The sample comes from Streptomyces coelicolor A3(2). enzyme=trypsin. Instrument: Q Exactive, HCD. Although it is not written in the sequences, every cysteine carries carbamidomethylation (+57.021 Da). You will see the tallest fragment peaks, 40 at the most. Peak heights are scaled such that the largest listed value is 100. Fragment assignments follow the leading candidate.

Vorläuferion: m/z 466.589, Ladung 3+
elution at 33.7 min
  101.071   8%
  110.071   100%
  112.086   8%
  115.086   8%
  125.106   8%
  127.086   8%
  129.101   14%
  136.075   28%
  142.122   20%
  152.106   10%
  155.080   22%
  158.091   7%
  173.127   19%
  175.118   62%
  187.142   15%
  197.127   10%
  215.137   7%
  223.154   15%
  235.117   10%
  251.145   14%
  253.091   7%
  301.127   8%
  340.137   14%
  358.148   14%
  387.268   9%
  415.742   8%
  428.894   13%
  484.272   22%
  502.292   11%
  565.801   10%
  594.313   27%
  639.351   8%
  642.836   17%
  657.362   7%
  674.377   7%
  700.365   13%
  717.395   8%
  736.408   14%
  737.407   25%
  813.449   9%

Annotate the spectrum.
Imm-H at 110.071; y1 at 175.118; Imm-Y at 136.075; y10^2 at 594.313; int PG at 155.080; y8^2 at 484.272; y11^2 at 642.836; int GYH at 358.148; y6-17 at 700.365; y11^3 at 428.894; y9^2 at 565.801; y7-17 at 813.449; y7^2 at 415.742; y6 at 717.395; int PG-28 at 127.086; int YH at 301.127; Imm-R-17 at 112.086; y1-17 at 158.091

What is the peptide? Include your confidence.
LPGYHLSELGRR
Confidence in the match: confident, 99%